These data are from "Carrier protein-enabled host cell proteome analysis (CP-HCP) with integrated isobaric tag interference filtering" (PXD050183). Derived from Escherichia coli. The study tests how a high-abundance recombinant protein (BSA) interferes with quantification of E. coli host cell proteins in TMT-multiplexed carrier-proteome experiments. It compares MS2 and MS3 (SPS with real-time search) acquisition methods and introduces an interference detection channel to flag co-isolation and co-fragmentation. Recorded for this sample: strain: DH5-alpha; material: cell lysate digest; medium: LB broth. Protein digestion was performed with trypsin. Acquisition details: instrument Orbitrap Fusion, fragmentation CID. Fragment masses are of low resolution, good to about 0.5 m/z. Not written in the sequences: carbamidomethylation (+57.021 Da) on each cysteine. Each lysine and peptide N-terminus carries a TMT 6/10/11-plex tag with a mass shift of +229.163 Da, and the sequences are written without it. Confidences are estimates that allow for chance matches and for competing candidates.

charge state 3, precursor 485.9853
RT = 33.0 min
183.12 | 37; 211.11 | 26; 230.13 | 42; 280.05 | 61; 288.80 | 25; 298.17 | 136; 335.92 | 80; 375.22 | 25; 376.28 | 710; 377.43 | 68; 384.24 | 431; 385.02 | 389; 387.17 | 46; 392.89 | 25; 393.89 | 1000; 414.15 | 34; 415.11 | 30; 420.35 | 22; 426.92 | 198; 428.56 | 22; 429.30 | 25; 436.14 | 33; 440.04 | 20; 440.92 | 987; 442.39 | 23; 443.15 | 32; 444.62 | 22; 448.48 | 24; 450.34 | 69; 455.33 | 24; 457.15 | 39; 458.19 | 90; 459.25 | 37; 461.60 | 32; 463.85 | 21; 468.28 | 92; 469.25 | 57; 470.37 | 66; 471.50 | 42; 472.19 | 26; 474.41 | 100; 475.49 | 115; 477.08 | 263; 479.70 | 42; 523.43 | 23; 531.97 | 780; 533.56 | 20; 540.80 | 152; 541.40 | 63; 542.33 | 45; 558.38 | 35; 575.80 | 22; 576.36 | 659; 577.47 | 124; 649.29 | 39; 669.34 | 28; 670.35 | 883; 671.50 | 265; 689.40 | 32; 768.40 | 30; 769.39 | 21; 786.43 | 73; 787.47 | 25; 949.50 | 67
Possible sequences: {"IAAGQPLSIK": "near certain"}
PTMs: only the fixed ones
Formula: C61[13C]8H120N14[15N]2O17
Monoisotopic mass: 1454.9226 Da
Cleavages seen: 6 of 9
Source protein: Biotin carboxylase (accC, Q8X9B6)
Location: 315-324
Species: Escherichia coli
Observed mass: 1454.934 Da
Matched peaks: b5^2 335.92; y1 376.28; y1 M+1 377.43; b6^2 384.24; y5^2 393.89; b2 414.15; b7^2 440.92; y6^2 458.19; b3-NH3 468.28; b8-H2O^2 475.49; b9-H2O^2 531.97; b9^2 540.80; y3-H2O 558.38; y3 576.36; y3 M+1 577.47; b5 670.35; b5 M+1 671.50; y4 689.40; y5 786.43; y5 M+1 787.47